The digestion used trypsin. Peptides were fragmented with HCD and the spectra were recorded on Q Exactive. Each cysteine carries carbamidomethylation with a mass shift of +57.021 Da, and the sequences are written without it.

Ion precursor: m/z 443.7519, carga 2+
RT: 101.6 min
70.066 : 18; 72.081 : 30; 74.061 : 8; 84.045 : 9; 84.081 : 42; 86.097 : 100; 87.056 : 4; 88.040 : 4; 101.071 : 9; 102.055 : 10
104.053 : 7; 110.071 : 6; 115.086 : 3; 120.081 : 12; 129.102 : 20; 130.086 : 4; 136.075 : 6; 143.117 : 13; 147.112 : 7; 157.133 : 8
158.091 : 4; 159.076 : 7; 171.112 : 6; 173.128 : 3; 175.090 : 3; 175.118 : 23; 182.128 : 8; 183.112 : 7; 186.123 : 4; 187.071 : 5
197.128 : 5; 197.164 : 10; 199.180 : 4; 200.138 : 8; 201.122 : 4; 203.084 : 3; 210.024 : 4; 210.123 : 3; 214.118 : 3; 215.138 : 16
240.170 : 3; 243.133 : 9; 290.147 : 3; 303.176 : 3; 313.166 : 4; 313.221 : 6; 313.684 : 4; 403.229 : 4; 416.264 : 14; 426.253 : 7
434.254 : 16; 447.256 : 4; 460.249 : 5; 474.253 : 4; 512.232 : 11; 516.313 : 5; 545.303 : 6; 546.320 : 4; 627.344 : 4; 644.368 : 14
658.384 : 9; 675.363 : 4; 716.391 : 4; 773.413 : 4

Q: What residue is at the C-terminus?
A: Arginine (R)

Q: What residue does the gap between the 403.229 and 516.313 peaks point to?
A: The gap amounts to 113.084; the matching residue is leucine or isoleucine (L/I) at residue mass 113.084.

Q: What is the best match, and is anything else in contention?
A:
1. LEQLIDR - 99%

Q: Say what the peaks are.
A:
- 84.045: imm(E-H2O)
- 86.097: imm(L/I)
- 88.040: imm(D)
- 101.071: imm(Q)
- 102.055: imm(E)
- 158.091: y(1)-NH3
- 175.118: y(1)
- 215.138: a(2)
- 243.133: b(2)
- 290.147: y(2)
- 313.684: y(5)-H2O²⁺
- 403.229: y(3)
- 516.313: y(4)
- 627.344: y(5)-NH3
- 644.368: y(5)
- 773.413: y(6)

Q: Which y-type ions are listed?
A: y1, y2, y3, y4, y5 and y6.

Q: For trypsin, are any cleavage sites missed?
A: No missed sites.

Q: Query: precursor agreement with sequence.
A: The calculated m/z comes out at 443.7533, for an error of -3.1 ppm.